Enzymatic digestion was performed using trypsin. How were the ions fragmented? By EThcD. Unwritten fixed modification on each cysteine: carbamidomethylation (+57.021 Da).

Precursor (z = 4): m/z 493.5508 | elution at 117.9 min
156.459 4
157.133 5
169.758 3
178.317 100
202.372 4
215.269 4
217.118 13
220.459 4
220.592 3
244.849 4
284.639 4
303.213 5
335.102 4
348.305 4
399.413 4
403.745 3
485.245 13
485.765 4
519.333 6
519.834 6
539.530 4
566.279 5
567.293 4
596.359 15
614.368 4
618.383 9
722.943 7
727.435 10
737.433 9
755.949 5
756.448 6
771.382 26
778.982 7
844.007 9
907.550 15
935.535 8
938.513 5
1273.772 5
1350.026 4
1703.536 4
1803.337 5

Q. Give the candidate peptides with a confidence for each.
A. LAFLGFATPKPLAVLEKR 99%

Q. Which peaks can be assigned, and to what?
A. y2 (303.21); y16^3 (596.36); z11^2 (618.38); z13^2 (727.44); z14^2 (755.95); c5 (519.33); c7 (737.43); c9 (935.54); c12 (1273.77); c15^2 (778.98); c17^2 (907.55); a2 (157.13); z14^2 iso1 (756.45)

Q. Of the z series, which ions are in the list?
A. z11, z13 and z14.